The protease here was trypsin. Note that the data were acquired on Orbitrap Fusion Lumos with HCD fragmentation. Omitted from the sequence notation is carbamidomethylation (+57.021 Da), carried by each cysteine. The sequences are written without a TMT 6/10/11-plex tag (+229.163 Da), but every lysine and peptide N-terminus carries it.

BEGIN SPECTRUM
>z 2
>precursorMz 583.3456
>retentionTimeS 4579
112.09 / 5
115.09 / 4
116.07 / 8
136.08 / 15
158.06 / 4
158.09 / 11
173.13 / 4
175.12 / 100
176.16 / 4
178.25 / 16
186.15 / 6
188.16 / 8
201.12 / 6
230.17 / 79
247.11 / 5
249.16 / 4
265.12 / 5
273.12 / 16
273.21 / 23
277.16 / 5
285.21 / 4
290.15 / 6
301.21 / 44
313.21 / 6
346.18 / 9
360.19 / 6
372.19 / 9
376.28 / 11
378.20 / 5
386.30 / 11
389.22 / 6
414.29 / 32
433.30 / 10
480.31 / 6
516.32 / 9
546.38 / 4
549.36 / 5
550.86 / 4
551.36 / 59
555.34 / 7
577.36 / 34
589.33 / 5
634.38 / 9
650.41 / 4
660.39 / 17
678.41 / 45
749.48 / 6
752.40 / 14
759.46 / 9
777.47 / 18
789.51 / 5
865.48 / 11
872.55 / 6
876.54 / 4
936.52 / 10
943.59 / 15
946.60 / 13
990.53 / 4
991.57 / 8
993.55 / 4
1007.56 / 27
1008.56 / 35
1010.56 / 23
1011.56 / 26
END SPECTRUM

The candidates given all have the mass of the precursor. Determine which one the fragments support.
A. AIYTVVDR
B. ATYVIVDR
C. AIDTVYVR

Best fit: A
b and y ions with a match: 13 for A, 8 for B and 6 for C.

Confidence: 0.99
Interpreted peaks:
- 175.12: y1
- 290.15: y2
- 389.22: y3
- 589.33: y5
- 752.40: y6
- 865.48: y7
- 301.21: b1
- 414.29: b2
- 577.36: b3
- 678.41: b4
- 777.47: b5
- 876.54: b6
- 991.57: b7
- 158.09: y1-NH3
- 273.12: y2-NH3
- 372.19: y3-NH3
- 660.39: b4-H2O
- 759.46: b5-H2O
- 273.21: a1
- 386.30: a2
- 549.36: a3
- 650.41: a4
- 749.48: a5
- 173.13: TV-CO internal
- 201.12: TV internal
- 247.11: YT-H2O internal
- 249.16: IY-CO internal
- 265.12: YT internal
- 277.16: IY internal
- 360.19: IYT-H2O internal
- 378.20: IYT internal
- 112.09: immonium R-NH3
- 136.08: immonium Y
- 230.17: cleaved tag